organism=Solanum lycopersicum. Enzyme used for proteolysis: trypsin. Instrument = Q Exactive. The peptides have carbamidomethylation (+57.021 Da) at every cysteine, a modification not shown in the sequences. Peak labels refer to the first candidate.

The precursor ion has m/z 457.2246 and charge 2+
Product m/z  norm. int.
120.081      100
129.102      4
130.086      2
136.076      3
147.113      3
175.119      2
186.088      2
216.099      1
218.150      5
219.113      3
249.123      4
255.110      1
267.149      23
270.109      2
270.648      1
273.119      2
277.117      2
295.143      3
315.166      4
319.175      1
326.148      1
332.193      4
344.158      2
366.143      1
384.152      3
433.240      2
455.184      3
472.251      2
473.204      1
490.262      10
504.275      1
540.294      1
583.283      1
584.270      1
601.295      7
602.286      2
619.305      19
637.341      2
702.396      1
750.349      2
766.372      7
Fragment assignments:
ion	m/z
y1 +K	147.113
y2 +A	218.150
y3 +N	332.193
y4 +T	433.240
y5 +G	490.262
y6 +E	619.305
y7 +F	766.372
b2 +FF	295.143
y1-H2O	129.102
y1-NH3	130.086
y3-NH3	315.166
y5-H2O	472.251
y6-H2O	601.295
a2	267.149
int NA	186.088
int TN	216.099
int FE-CO	249.123
int GTN-H2O	255.110
int GTN	273.119
int FE	277.117
int GTNA	344.158
imm. F	120.081
Peptide: FFEGTNAK
Posterior probability: 99%
Modified residues: none; Calculated mass: 912.4341 Da; Mass error: +0.6 ppm; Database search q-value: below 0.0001; Species: Solanum lycopersicum; Neutral mass: 912.435 Da; Residues the ladder does not order: none